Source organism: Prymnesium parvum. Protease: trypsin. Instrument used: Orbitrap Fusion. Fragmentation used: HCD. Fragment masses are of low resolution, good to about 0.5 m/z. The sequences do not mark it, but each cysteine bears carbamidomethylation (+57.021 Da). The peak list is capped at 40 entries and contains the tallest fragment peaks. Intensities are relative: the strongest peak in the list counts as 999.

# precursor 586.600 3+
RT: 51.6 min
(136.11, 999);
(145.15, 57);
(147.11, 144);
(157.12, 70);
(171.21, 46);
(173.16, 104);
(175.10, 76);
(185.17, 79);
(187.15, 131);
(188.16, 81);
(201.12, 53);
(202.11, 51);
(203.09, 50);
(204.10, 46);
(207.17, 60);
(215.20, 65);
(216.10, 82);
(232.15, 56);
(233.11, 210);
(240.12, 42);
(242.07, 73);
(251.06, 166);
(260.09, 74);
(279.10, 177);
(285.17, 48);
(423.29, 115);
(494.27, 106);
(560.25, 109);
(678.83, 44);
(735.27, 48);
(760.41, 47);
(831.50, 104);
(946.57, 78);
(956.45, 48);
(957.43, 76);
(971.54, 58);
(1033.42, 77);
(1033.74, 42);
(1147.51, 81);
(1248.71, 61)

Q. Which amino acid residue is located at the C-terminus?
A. Lysine, i.e. K.

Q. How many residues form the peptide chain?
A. The peptide has 16 residues.

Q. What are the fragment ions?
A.
147.11  y1 +K
260.09  y2 +L
423.29  y3 +Y
560.25  y4 +H
760.41  y6 +SL
831.50  y7 +A
946.57  y8 +D
1033.42  y9 +S
1147.51  y10 +N
1248.71  y11 +T
494.27  y14^3+ +SGS
279.10  b2 +YD
251.06  a2
136.11  imm Y

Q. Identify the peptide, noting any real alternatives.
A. YDSGSTNSDASLHYLK (99%)